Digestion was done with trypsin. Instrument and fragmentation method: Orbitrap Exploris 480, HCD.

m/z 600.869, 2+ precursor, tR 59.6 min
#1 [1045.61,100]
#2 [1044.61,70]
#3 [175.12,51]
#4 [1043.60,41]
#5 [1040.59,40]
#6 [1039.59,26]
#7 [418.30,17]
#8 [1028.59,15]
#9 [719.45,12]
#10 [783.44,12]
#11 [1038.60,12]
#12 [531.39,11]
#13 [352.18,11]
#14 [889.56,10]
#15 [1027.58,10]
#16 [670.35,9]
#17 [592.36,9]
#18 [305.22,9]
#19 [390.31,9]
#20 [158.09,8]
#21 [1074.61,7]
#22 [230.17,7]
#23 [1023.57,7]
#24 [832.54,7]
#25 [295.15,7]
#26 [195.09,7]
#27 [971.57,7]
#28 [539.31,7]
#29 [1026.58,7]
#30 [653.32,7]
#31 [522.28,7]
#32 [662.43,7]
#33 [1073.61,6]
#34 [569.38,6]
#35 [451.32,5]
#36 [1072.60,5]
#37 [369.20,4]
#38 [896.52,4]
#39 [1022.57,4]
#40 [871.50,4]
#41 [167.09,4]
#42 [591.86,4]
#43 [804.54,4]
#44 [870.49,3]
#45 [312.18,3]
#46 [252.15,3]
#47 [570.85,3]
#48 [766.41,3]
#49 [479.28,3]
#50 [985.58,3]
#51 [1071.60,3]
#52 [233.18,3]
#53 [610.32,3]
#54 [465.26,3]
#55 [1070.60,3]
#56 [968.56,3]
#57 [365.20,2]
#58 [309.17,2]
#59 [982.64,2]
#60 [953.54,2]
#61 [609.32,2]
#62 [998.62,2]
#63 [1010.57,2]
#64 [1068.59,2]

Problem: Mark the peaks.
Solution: 175.12 y1 +R, 312.18 y2 +H, 369.20 y3 +G, 539.31 y5 +GI, 670.35 y6 +M, 783.44 y7 +I, 418.30 b1 +[TMTpro]-L, 531.39 b2 +I, 662.43 b3 +M, 719.45 b4 +G, 832.54 b5 +I, 889.56 b6 +G, 158.09 y1-NH3, 295.15 y2-NH3, 352.18 y3-NH3, 465.26 y4-NH3, 522.28 y5-NH3, 653.32 y6-NH3, 766.41 y7-NH3, 390.31 a1, 804.54 a5, 591.86 prec-H2O++, 592.36 prec-NH3++, 365.20 int GIGH, 305.22 cleaved tag

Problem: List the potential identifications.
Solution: [TMTpro]-LIMGIGHR - very high, 99%

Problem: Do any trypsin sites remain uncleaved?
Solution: No.

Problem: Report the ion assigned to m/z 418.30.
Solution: m/z: 418.30 | Ion: b1 | Description: the first residue (L), charge 1+

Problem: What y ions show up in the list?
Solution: y1, y2, y3, y5, y6 and y7.